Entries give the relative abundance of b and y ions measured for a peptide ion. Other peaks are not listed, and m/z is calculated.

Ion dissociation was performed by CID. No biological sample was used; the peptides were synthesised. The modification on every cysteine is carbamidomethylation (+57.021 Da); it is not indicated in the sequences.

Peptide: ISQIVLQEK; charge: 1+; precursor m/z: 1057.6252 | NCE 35
329.182:370 = b(3) | 404.214:430 = y(3) | 442.266:220 = b(4) | 517.298:979 = y(4) | 541.334:999 = b(5) | 616.366:729 = y(5) | 654.419:470 = b(6) | 729.451:430 = y(6) |
782.477:569 = b(7) | 857.509:290 = y(7) | 911.520:799 = b(8) | 944.541:110 = y(8)

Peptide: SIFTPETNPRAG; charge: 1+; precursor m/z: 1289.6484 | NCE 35
400.230:250 = y(4) | 449.239:30 = b(4) | 514.273:90 = y(5) | 615.321:999 = y(6) | 675.335:20 = b(6) | 744.363:40 = y(7) | 841.416:619 = y(8) | 890.425:80 = b(8) |
942.464:150 = y(9) | 987.478:50 = b(9) | 1089.532:160 = y(10) | 1143.579:749 = b(10) | 1202.616:60 = y(11) | 1214.616:380 = b(11)

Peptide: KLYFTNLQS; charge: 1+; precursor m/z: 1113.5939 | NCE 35
405.250:10 = b(3) | 552.318:90 = b(4) | 562.283:10 = y(5) | 653.366:100 = b(5) | 709.352:30 = y(6) | 767.409:160 = b(6) | 872.415:70 = y(7) | 880.493:689 = b(7) |
985.499:30 = y(8) | 1008.551:999 = b(8)

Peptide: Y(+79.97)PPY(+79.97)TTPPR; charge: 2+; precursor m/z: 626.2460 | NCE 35
272.172:10 = y(2) | 341.090:160 = b(2) | 369.224:589 = y(3) | 438.142:60 = b(3) | 456.205:949 = y(7)^2 | 470.272:160 = y(4) | 504.731:869 = y(8)^2 | 571.320:440 = y(5) |
681.172:450 = b(4) | 782.220:70 = b(5) | 814.349:110 = y(6) | 883.267:220 = b(6) | 911.402:999 = y(7) | 1008.455:20 = y(8) | 1077.373:40 = b(8)

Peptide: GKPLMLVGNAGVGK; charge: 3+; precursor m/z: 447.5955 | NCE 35
147.113:10 = y(1) | 186.124:190 = b(2) | 204.134:60 = y(2) | 264.154:20 = b(5)^2 | 273.156:20 = y(6)^2 | 301.666:90 = y(7)^2 | 303.203:30 = y(3) | 320.696:200 = b(6)^2 |
351.201:430 = y(8)^2 | 360.224:130 = y(4) | 370.230:849 = b(7)^2 | 396.261:30 = b(4) | 398.741:100 = b(8)^2 | 407.743:130 = y(9)^2 | 431.261:150 = y(5) | 455.763:80 = b(9)^2 |
473.263:20 = y(10)^2 | 491.281:80 = b(10)^2 | 519.792:20 = b(11)^2 | 527.301:160 = b(5) | 529.805:20 = y(11)^2 | 545.304:170 = y(6) | 569.326:60 = b(12)^2 | 578.331:160 = y(12)^2 |
597.837:20 = b(13)^2 | 602.326:999 = y(7) | 640.385:300 = b(6) | 642.379:30 = y(13)^2 | 701.394:200 = y(8) | 739.453:60 = b(7) | 796.475:30 = b(8) | 814.478:20 = y(9)

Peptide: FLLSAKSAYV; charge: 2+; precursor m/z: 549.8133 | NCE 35
261.160:410 = b(2) | 281.150:100 = y(2) | 330.708:20 = b(6)^2 | 352.187:10 = y(3) | 374.244:160 = b(3) | 409.742:20 = b(8)^2 | 419.737:80 = y(8)^2 | 439.219:20 = y(4) |
461.276:110 = b(4) | 476.279:50 = y(9)^2 | 491.274:200 = b(9)^2 | 532.313:579 = b(5) | 567.314:140 = y(5) | 638.351:210 = y(6) | 660.408:40 = b(6) | 725.383:539 = y(7) |
747.440:20 = b(7) | 818.477:210 = b(8) | 838.467:999 = y(8) | 951.551:10 = y(9) | 981.540:390 = b(9)

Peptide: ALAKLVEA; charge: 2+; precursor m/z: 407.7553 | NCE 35
185.128:320 = b(2) | 219.098:110 = y(2) | 256.166:40 = b(3) | 298.710:20 = b(6)^2 | 318.166:30 = y(3) | 363.231:380 = b(7)^2 | 372.237:40 = y(7)^2 | 384.261:60 = b(4) |
431.250:20 = y(4) | 497.345:40 = b(5) | 559.345:70 = y(5) | 596.413:420 = b(6) | 630.382:999 = y(6) | 725.456:509 = b(7) | 743.466:10 = y(7)

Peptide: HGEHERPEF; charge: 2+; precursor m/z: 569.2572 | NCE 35
195.088:174 = b(2) | 295.129:43 = y(2) | 324.130:174 = b(3) | 392.182:304 = y(3) | 407.696:217 = y(6)^2 | 422.196:87 = b(7)^2 | 461.189:217 = b(4) | 472.217:43 = y(7)^2 |
486.718:652 = b(8)^2 | 500.728:999 = y(8)^2 | 548.283:739 = y(4) | 590.232:130 = b(5) | 677.325:217 = y(5) | 746.333:391 = b(6) | 814.384:825 = y(6) | 943.427:434 = y(7) |
1000.448:478 = y(8)

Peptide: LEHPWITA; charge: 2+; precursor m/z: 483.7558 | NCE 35
191.103:270 = y(2) | 243.134:10 = b(2) | 304.187:20 = y(3) | 380.193:80 = b(3) | 388.708:20 = b(6)^2 | 427.214:10 = y(7)^2 | 439.232:999 = b(7)^2 | 587.319:80 = y(5) |
663.325:50 = b(5) | 724.378:10 = y(6) | 776.409:639 = b(6) | 877.457:150 = b(7)

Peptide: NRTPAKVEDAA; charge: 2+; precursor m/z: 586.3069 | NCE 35
270.648:40 = b(5)^2 | 271.151:180 = b(2) | 276.119:40 = y(3) | 334.696:20 = b(6)^2 | 372.199:140 = b(3) | 384.230:160 = b(7)^2 | 405.162:80 = y(4) | 448.751:440 = b(8)^2 |
469.252:20 = b(4) | 504.230:70 = y(5) | 506.265:999 = b(9)^2 | 529.285:40 = y(10)^2 | 540.289:350 = b(5) | 541.783:609 = b(10)^2 | 632.325:70 = y(6) | 668.384:380 = b(6) |
767.452:340 = b(7) | 800.415:80 = y(8) | 896.495:70 = b(8) | 901.463:80 = y(9) | 1011.522:20 = b(9)

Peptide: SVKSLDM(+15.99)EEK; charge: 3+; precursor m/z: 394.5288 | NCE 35
187.108:90 = b(2) | 258.163:20 = b(5)^2 | 276.155:40 = y(2) | 315.676:40 = b(6)^2 | 334.134:30 = y(5)^2 | 389.194:330 = b(7)^2 | 405.198:10 = y(3) | 453.715:30 = b(8)^2 |
498.239:999 = y(8)^2 | 515.319:10 = b(5) | 518.237:20 = b(9)^2 | 547.774:30 = y(9)^2 | 552.233:50 = y(4) | 630.346:20 = b(6) | 667.260:20 = y(5) | 867.376:10 = y(7)

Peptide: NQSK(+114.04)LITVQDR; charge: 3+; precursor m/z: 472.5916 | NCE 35
175.119:50 = y(1) | 209.606:30 = y(3)^2 | 243.109:200 = b(2) | 259.140:50 = y(4)^2 | 290.146:60 = y(2) | 309.664:200 = y(5)^2 | 330.141:20 = b(3) | 343.185:60 = b(5)^2 |
366.206:150 = y(6)^2 | 399.727:480 = b(6)^2 | 418.204:430 = y(3) | 422.748:40 = y(7)^2 | 450.251:290 = b(7)^2 | 499.785:80 = b(8)^2 | 517.273:320 = y(4) | 543.817:100 = y(8)^2 |
563.814:50 = b(9)^2 | 572.279:60 = b(4) | 587.333:999 = y(9)^2 | 618.321:709 = y(5) | 621.328:60 = b(10)^2 | 651.362:110 = y(10)^2 | 685.363:140 = b(5) | 731.405:80 = y(6) |
798.447:120 = b(6) | 899.495:20 = b(7)

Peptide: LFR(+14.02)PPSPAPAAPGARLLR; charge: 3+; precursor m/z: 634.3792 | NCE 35
261.160:40 = b(2) | 288.203:10 = y(2) | 343.227:20 = y(6)^2 | 356.711:20 = b(6)^2 | 391.753:110 = y(7)^2 | 401.287:20 = y(3) | 405.237:40 = b(7)^2 | 427.272:30 = y(8)^2 |
431.277:130 = b(3) | 440.756:50 = b(8)^2 | 489.282:40 = b(9)^2 | 511.317:180 = y(10)^2 | 524.801:70 = b(10)^2 | 528.329:30 = b(4) | 546.835:60 = y(11)^2 | 557.388:50 = y(4) |
560.319:80 = b(11)^2 | 595.362:90 = y(12)^2 | 608.846:20 = b(12)^2 | 625.382:280 = b(5) | 628.425:110 = y(5) | 638.878:50 = y(13)^2 | 685.447:30 = y(6) | 687.404:110 = y(14)^2 |
712.414:60 = b(6) | 735.931:999 = y(15)^2 | 750.925:50 = b(15)^2 | 782.500:110 = y(7) | 807.467:70 = b(16)^2 | 809.467:20 = b(7) | 820.989:30 = y(16)^2 | 853.537:30 = y(8) |
864.009:300 = b(17)^2 | 880.504:180 = b(8) | 924.574:20 = y(9) | 1021.627:30 = y(10) | 1048.594:20 = b(10) | 1092.664:20 = y(11) | 1119.631:50 = b(11)

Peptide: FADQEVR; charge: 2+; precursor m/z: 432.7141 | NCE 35
175.119:70 = y(1) | 219.113:330 = b(2) | 274.187:140 = y(2) | 323.661:40 = y(5)^2 | 334.140:120 = b(3) | 359.180:10 = y(6)^2 | 403.230:110 = y(3) | 462.198:30 = b(4) |
531.289:140 = y(4) | 591.241:70 = b(5) | 646.315:999 = y(5) | 690.309:40 = b(6) | 717.353:160 = y(6)